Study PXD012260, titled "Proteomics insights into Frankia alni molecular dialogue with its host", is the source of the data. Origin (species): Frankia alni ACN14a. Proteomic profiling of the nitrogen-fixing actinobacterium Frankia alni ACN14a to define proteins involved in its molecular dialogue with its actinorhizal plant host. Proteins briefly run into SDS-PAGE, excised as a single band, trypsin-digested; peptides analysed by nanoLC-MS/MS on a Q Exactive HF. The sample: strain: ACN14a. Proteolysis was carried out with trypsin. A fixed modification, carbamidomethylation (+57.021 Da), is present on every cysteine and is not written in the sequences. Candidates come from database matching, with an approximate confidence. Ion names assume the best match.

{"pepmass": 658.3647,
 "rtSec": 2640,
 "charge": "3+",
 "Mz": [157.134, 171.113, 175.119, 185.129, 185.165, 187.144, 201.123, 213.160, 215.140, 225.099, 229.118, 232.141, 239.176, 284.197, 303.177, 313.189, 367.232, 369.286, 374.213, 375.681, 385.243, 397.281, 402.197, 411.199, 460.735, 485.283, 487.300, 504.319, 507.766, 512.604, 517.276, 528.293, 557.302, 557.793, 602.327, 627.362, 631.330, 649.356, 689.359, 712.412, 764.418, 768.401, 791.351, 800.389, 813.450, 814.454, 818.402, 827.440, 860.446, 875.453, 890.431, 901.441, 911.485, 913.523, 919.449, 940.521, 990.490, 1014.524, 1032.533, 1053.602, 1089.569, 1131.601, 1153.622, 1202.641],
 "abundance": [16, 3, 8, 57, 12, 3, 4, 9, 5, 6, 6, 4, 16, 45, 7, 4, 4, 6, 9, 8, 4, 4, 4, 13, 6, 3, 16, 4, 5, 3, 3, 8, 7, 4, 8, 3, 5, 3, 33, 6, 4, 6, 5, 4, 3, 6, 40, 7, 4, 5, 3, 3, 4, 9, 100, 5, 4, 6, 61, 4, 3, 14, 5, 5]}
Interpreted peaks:
175.12: y1
225.10: b2
375.68: b7++
402.20: b8-H2O++
411.20: b8++
460.74: b9++
517.28: b10++
528.29: y5
631.33: b12++
712.41: y7
827.44: y8
940.52: y9
1053.60: y10
Assignment: SHSSTLHAVLLDALPNAAR (confidence 80%)